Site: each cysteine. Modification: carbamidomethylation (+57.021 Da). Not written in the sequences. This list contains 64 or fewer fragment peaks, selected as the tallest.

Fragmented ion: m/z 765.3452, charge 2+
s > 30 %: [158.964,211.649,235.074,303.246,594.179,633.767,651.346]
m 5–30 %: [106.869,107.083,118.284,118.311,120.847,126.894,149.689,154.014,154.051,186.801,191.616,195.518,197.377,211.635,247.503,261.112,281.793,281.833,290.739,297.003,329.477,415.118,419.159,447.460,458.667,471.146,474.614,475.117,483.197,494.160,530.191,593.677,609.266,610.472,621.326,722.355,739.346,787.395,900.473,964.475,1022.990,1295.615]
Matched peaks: b2 at 235.074, y8-CH4SO at 900.473, y6 at 722.355, y11 at 1295.615, b4-H2O at 419.159, y8 at 964.475, y7-CH4SO at 787.395, y5 at 609.266
Likeliest peptide: SM[Oxidation]TTELEITEGM[Oxidation]R [fairly confident]
Molecular formula: C60H104N16O26S2
Error: +0.6 ppm
Share of listed intensity explained: 16%
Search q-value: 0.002
Protein: Chaperonin GroEL 1 (groEL1, Q05972)
Residues: 181-193
Protein's organism: Synechocystis sp.
Measured neutral mass: 1528.676 Da

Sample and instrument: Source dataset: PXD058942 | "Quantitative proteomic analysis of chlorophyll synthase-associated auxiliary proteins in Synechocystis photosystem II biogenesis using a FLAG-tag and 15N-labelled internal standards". Source species: Synechocystis sp. PCC 6803. Recorded for this sample: strain: FLAG-ChlG/ΔchlG/ΔhliC; genotype: FLAG-tagged ChlG, chlG deletion, hliC knockout; material: thylakoid membranes; treatment: high light (300 µmol photons m-2 s-1); time: 2 h high light; medium: BG11; extract: anti-FLAG pulldown of FLAG-ChlG complexes. Protease: trypsin. MS/MS acquired on Q Exactive HF.